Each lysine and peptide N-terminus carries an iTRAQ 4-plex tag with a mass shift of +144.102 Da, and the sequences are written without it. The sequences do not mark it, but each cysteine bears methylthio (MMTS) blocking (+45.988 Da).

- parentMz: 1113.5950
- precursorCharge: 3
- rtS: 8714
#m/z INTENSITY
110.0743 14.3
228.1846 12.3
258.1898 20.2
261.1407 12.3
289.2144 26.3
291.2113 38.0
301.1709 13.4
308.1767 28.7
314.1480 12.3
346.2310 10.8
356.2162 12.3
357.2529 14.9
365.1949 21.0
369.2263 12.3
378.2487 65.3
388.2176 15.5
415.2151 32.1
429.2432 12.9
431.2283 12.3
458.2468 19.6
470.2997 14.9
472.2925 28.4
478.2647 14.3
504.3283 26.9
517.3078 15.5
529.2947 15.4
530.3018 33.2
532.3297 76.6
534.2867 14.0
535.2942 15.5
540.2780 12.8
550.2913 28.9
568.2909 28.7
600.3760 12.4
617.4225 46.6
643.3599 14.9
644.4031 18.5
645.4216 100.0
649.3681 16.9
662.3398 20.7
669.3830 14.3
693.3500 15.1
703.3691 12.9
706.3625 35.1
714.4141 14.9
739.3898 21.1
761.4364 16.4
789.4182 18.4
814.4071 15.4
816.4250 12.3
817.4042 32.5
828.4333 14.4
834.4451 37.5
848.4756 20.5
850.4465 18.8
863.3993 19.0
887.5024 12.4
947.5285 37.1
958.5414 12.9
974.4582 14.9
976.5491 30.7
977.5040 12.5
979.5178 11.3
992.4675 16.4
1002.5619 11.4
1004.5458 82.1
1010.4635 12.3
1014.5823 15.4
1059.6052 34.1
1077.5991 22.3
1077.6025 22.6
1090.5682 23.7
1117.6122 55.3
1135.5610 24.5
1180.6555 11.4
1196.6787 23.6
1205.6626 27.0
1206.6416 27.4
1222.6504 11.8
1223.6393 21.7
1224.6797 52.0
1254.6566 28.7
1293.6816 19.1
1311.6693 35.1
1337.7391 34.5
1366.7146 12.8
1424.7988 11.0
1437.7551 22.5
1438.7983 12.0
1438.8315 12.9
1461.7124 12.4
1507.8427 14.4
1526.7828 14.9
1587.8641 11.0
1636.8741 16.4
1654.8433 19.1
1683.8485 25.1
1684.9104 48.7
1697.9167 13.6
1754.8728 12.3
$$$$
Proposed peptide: DKIPSFTFITSEPYIGHLGIQGVGDSK
Certainty: likely
Alternative assignments: DKIPSFTFITSEPYLGHLGIQGVGDSK, long shot
These differ only by I and L, which have the same mass.
Peak annotations for the leading candidate: 291.2113 [y1]; 378.2487 [y2]; 550.2913 [y4]; 649.3681 [y5]; 834.4451 [y7]; 947.5285 [y8]; 1004.5458 [y9]; 1117.6122 [y10]; 1424.7988 [y13]; 1587.8641 [y14]; 1684.9104 [y15]; 532.3297 [b2]; 645.4216 [b3]; 1077.6025 [b7]; 1224.6797 [b8]; 669.3830 [b9^2+]; 1438.8315 [b10]; 816.4250 [y7-18]; 817.4042 [y7-17]; 1293.6816 [y12-18]; 958.5414 [b6-18]; 1059.6052 [b7-18]; 530.3018 [b7-18^2+]; 1507.8427 [b11-18]; 1636.8741 [b12-18]; 504.3283 [a2]; 617.4225 [a3]; 365.1949 [int GHLG]; 431.2283 [int PYIG]; 568.2909 [int PYIGH]

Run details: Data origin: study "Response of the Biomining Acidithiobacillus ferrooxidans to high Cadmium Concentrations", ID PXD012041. Organism(s): Acidithiobacillus ferrooxidans ATCC 53993. Experimental condition: strain: ATCC 53993; material: cells; itraq mix: control (114), adapted to 100 mM CdSO4 (115), 60 min shock in 75 mM CdSO4 (116). Digestion: trypsin. Spectra from TripleTOF 5600.